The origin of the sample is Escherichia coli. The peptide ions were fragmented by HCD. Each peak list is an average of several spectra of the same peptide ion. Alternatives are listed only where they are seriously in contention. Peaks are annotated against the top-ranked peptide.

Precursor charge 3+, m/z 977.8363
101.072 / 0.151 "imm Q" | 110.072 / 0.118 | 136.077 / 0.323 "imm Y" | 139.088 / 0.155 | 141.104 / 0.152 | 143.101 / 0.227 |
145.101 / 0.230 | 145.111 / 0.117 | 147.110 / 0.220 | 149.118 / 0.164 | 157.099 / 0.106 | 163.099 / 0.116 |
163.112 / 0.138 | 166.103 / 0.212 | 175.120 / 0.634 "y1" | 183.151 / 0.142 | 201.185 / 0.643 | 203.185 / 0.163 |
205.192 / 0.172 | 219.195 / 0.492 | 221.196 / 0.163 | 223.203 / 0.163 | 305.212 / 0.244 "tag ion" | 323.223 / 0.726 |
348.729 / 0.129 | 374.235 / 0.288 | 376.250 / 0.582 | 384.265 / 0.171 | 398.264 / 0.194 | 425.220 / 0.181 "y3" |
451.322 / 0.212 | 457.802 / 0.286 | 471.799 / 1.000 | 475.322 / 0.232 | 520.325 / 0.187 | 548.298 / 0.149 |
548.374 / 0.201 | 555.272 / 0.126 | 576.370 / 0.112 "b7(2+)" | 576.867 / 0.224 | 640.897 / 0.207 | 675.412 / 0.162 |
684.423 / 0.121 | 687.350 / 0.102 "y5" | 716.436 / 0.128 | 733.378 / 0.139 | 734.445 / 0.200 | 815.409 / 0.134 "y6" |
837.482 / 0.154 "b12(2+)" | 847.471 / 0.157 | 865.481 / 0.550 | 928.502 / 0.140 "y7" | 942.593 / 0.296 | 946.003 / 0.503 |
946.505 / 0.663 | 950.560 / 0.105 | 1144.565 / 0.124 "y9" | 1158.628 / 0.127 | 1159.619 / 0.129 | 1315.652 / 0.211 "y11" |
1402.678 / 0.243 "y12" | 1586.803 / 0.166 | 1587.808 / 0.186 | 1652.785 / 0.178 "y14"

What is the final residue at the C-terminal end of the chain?
Arginine, i.e. R.

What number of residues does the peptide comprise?
Peptide length = 22 residues.

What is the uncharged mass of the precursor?
2930.487 Da, calculated as (m/z − 1.00728) × 3.

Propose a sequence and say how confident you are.
[iTRAQ8plex]-FRSVFPIQSYSGNSELQYVSYR
Chance of being right: 99%

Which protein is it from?
DNA-directed RNA polymerase subunit beta (rpoB, P0A8V2), residues 53 to 74.